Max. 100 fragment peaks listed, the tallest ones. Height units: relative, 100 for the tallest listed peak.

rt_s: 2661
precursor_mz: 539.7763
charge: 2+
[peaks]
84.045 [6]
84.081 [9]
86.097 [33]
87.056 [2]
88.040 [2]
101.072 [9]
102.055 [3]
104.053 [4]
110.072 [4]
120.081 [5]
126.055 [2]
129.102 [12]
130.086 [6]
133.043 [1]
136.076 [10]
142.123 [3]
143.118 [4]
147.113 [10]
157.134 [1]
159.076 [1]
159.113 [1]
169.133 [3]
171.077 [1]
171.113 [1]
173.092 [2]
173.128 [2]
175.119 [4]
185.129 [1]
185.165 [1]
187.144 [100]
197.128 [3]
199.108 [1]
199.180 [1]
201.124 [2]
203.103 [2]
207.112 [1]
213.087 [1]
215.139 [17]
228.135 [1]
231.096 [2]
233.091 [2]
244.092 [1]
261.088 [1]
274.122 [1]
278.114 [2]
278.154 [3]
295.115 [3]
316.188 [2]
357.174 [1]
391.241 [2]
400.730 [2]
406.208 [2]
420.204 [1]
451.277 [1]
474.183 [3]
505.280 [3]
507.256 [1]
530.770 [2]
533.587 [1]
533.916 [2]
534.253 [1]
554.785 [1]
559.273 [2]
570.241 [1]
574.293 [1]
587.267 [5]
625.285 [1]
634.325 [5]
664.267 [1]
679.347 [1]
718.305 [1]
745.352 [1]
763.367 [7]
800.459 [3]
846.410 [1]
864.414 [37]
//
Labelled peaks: immonium E-H2O at 84.045; immonium K-NH3 at 84.081; immonium L/I at 86.097; immonium N at 87.056; immonium E at 102.055; immonium M at 104.053; y1-H2O at 129.102; y1-NH3 at 130.086; y1 at 147.113; a2 at 187.144; b2-H2O at 197.128; int TE-CO at 203.103; int TE-H2O at 213.087; b2 at 215.139; int NL at 228.135; int TE at 231.096; int EN at 244.092; y2 at 278.154; b3 at 316.188; y3 at 391.241; int TEEN at 474.183; y4 at 505.280; p-H2O++ at 530.770; y5 at 634.325; y6-H2O at 745.352; y6 at 763.367; y7-H2O at 846.410; y7 at 864.414
What it could be:
#1 TITEENLMK, 99%
PTMs: none
Molecular formula: C45H79N11O17S
Calculated mass: 1077.5376 Da
Precursor error: +0.4 ppm
Matched intensity: 72%
Bond coverage: 7 of 8
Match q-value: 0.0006
Source protein: Ribosomal L38e (GL50803_0034093, A8B481)
Protein positions: 4-12
Specificity: one end was not made by the enzyme

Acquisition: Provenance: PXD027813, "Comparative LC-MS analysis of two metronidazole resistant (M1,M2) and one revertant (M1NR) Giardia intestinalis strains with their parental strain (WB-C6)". The sample was sourced from Giardia lamblia ATCC 50803. Sample details: material: trophozoite cells; medium: TYI-S-33; strain: WB-C6; genotype: parental, metronidazole sensitive. Proteins were proteolysed with trypsin. Fragment spectra were generated by HCD and measured on Q Exactive Plus.